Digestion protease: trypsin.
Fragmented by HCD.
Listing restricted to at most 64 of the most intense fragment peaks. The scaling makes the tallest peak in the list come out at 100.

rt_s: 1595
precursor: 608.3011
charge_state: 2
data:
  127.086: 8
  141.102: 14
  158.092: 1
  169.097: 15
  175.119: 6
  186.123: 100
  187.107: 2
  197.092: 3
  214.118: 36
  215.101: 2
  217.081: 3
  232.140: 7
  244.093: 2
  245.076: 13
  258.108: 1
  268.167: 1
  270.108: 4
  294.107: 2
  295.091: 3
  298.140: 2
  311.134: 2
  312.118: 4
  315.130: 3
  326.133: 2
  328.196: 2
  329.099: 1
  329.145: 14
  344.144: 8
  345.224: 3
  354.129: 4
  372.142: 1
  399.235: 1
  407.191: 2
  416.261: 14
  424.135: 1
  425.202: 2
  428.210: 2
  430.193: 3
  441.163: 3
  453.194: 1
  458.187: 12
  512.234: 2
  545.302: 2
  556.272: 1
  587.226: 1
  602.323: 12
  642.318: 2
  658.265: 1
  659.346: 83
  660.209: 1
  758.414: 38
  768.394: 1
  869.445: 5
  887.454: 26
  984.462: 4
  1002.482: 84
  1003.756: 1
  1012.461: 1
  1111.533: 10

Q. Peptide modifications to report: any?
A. No.

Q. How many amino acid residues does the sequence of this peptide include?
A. The peptide is 12 residues long.

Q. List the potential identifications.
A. NVDEVGGEALGR
Est. probability: 0.99

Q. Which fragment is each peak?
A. 175.119 (y_1); 232.140 (y_2); 345.224 (y_3); 416.261 (y_4); 545.302 (y_5); 602.323 (y_6); 659.346 (y_7); 758.414 (y_8); 887.454 (y_9); 1002.482 (y_10); 214.118 (b_2); 329.145 (b_3); 458.187 (b_4); 984.462 (b_10); 158.092 (y_1-17); 328.196 (y_3-17); 399.235 (y_4-17); 642.318 (y_7-17); 869.445 (y_9-18); 197.092 (b_2-17); 311.134 (b_3-18); 312.118 (b_3-17); 441.163 (b_4-17); 186.123 (a_2); 430.193 (a_4); 187.107 (internal-VD-28); 215.101 (internal-VD); 217.081 (internal-DE-28); 244.093 (internal-GGE); 245.076 (internal-DE); 258.108 (internal-GEA); 315.130 (internal-GGEA); 326.133 (internal-VDE-18); 344.144 (internal-VDE)